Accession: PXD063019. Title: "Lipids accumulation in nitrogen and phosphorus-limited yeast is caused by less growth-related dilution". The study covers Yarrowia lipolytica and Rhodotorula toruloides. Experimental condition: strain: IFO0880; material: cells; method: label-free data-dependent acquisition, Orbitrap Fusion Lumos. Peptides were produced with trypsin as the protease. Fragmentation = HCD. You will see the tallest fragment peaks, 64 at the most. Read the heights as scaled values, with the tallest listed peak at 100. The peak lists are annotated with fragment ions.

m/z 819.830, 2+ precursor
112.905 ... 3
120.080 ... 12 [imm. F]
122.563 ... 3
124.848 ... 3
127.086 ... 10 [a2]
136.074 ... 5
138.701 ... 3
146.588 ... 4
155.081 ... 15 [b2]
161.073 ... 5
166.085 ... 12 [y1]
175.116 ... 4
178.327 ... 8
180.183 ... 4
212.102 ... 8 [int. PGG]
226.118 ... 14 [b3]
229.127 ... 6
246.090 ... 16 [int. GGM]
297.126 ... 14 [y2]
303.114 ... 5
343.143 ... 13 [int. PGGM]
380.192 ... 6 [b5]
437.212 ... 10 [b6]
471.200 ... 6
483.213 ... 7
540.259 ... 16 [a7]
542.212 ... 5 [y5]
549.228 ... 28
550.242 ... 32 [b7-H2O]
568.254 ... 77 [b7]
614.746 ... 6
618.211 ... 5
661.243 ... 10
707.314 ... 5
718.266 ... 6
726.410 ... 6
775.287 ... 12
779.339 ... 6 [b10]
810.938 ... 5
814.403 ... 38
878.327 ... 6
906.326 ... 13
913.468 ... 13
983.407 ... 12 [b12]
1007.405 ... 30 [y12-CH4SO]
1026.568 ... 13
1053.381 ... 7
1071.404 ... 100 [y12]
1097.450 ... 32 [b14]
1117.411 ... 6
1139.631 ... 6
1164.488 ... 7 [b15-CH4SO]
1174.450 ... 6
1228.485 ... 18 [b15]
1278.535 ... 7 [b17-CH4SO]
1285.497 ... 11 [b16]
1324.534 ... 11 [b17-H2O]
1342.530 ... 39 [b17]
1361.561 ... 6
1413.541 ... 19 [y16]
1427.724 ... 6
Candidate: GPAPGGMPGGGM[+15.9949]GGMGGMF (prob. 98%)
Modified residues: oxidation on M12; Share of listed intensity explained: 68%; Cleavages seen: 12 of 18; Neutral mass: 1637.645 Da; Order not shown by the fragments: G1-P2, P4-G5, P8-G10, G11-M12